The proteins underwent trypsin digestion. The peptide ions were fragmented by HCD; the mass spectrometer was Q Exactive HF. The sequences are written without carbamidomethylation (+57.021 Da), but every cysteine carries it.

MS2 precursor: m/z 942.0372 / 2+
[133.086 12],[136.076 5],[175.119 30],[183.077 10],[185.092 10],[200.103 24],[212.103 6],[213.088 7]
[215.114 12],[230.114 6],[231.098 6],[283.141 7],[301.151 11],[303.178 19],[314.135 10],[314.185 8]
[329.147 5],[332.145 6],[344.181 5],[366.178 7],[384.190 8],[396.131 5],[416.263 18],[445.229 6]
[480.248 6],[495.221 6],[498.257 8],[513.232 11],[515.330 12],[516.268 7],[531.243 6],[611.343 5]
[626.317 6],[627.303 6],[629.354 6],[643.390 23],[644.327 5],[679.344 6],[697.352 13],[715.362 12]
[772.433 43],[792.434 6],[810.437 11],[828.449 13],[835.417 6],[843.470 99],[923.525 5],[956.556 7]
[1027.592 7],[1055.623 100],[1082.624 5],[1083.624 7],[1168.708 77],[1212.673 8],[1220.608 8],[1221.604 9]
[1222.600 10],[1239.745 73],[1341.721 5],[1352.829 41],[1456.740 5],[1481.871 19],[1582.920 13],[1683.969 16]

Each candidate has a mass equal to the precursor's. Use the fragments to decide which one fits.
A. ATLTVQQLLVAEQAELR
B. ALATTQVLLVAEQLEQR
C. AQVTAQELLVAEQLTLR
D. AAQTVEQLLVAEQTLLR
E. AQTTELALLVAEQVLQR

The answer is AQTTELALLVAEQVLQR, option E.

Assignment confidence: confident
Peaks accounted for: y1 at 175.12 | b2-NH3 at 183.08 | b2 at 200.10 | int(QT-H2O) at 212.10 | int(TE-H2O) at 213.09 | int(QT) at 230.11 | int(TE) at 231.10 | b3-H2O at 283.14 | b3 at 301.15 | y2 at 303.18 | int(TTE-H2O) at 314.14 | int(AEQ) at 329.15 | int(TTE) at 332.15 | int(TEL) at 344.18 | b4-H2O at 384.19 | y3 at 416.26 | int(TTEL) at 445.23 | b5-H2O at 513.23 | y4 at 515.33 | b5 at 531.24 | b6-H2O at 626.32 | b6-NH3 at 627.30 | y5 at 643.39 | b6 at 644.33 | b7-H2O at 697.35 | b7 at 715.36 | y6 at 772.43 | b8-H2O at 810.44 | b8 at 828.45 | y7 at 843.47 | b9-H2O at 923.53 | y9 at 1055.62 | y10 at 1168.71 | y11 at 1239.75 | y12 at 1352.83 | y13 at 1481.87 | y14 at 1582.92 | y15 at 1683.97